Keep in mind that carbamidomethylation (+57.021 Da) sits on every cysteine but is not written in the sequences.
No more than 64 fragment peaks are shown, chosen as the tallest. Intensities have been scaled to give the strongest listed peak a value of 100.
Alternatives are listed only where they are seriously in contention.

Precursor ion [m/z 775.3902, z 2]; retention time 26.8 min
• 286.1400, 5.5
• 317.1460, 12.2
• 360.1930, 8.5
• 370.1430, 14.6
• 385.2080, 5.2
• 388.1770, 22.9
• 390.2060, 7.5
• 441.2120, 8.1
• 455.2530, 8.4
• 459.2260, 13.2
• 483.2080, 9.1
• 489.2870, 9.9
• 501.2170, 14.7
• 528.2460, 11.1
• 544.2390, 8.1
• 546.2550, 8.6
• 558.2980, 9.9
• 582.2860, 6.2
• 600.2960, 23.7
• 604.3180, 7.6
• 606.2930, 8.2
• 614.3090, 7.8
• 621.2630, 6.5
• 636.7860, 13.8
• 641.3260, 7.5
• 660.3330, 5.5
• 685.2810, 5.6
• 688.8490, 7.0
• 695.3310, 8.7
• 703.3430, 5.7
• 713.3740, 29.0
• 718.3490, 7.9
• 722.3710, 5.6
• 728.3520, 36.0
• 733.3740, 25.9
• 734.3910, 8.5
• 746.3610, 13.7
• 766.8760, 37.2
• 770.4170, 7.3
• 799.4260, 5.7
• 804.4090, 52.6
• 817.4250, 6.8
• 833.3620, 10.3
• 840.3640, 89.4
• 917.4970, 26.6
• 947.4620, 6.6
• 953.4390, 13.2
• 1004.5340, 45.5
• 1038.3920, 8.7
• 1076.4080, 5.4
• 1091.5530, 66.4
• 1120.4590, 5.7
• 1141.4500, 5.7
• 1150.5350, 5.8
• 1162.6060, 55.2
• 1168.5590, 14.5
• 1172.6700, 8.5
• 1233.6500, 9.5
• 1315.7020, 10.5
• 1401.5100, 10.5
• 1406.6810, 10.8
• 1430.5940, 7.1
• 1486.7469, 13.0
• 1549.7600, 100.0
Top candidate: SSAAAASSLAEMNALR, near certain
Molecular formula: C62H108N20O24S | Calculated monoisotopic mass: 1548.7566 Da | Precursor error: +6.0 ppm | Intensity explained: 44% | Bond coverage: 8 of 15 | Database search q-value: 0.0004 | Neutral mass: 1548.766 Da | Order taken from the database: S1-A4, M12-R16
Peak annotations:
• 286.1400, 5.5 ?
• 317.1460, 12.2 b4
• 360.1930, 8.5 a5
• 370.1430, 14.6 ?
• 385.2080, 5.2 ?
• 388.1770, 22.9 b5
• 390.2060, 7.5 ?
• 441.2120, 8.1 b6-H2O
• 455.2530, 8.4 ?
• 459.2260, 13.2 b6
• 483.2080, 9.1 ?
• 489.2870, 9.9 ?
• 501.2170, 14.7 ?
• 528.2460, 11.1 b7-H2O
• 544.2390, 8.1 ?
• 546.2550, 8.6 b7
• 558.2980, 9.9 ?
• 582.2860, 6.2 ?
• 600.2960, 23.7 ?
• 604.3180, 7.6 y5
• 606.2930, 8.2 ?
• 614.3090, 7.8 ?
• 621.2630, 6.5 ?
• 636.7860, 13.8 ?
• 641.3260, 7.5 ?
• 660.3330, 5.5 ?
• 685.2810, 5.6 ?
• 688.8490, 7.0 ?
• 695.3310, 8.7 ?
• 703.3430, 5.7 ?
• 713.3740, 29.0 ?
• 718.3490, 7.9 ?
• 722.3710, 5.6 ?
• 728.3520, 36.0 b9-H2O
• 733.3740, 25.9 y6
• 734.3910, 8.5 ?
• 746.3610, 13.7 b9
• 766.8760, 37.2 precursor-NH3(2+)
• 770.4170, 7.3 ?
• 799.4260, 5.7 ?
• 804.4090, 52.6 y7
• 817.4250, 6.8 b10
• 833.3620, 10.3 ?
• 840.3640, 89.4 ?
• 917.4970, 26.6 y8
• 947.4620, 6.6 ?
• 953.4390, 13.2 ?
• 1004.5340, 45.5 y9
• 1038.3920, 8.7 ?
• 1076.4080, 5.4 ?
• 1091.5530, 66.4 y10
• 1120.4590, 5.7 ?
• 1141.4500, 5.7 ?
• 1150.5350, 5.8 ?
• 1162.6060, 55.2 y11
• 1168.5590, 14.5 ?
• 1172.6700, 8.5 ?
• 1233.6500, 9.5 y12
• 1315.7020, 10.5 ?
• 1401.5100, 10.5 ?
• 1406.6810, 10.8 ?
• 1430.5940, 7.1 ?
• 1486.7469, 13.0 ?
• 1549.7600, 100.0 ?

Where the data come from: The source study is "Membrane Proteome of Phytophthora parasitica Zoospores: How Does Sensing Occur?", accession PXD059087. Organism of origin: Phytophthora nicotianae. Proteins were cut into peptides with trypsin. Acquisition instrument: timsTOF Pro.